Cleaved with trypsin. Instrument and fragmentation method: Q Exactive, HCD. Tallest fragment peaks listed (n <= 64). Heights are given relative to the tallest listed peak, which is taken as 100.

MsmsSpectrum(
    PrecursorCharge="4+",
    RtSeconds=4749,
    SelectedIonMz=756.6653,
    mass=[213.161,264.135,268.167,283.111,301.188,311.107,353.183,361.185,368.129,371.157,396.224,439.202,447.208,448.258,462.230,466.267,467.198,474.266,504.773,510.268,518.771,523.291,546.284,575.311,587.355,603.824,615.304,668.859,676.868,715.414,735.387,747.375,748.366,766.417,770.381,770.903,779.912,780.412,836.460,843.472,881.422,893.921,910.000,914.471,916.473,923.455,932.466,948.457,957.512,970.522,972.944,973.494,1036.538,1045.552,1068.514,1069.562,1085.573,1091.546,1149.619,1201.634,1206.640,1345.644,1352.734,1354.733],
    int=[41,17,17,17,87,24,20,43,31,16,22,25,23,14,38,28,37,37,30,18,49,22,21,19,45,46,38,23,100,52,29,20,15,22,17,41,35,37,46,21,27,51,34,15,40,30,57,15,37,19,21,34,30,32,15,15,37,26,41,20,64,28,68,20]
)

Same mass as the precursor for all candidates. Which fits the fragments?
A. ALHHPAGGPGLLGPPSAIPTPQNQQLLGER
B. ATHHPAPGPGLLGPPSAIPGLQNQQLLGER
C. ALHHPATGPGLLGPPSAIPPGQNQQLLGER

Answer: B
How many b and y ions match? 8 for A, 21 for B and 8 for C.

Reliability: 99%
Peak identities:
361.185	y3+
474.266	y4+
587.355	y5+
715.414	y6+
843.472	y7+
957.512	y8+
1085.573	y9+
1352.734	y12+
676.868	y12++
447.208	b4+
615.304	b6+
923.455	b10+
462.230	b10++
1036.538	b11+
518.771	b11++
1149.619	b12+
575.311	b12++
1206.640	b13+
603.824	b13++
779.912	b17++
836.460	b18++
735.387	b16-H2O++
770.903	b17-H2O++
268.167	internal PGL
353.183	internal PPSA
396.224	internal PGLQ
466.267	internal PPSAI
510.268	internal PGLQN
523.291	internal PSAIPG
780.412	b17++ iso1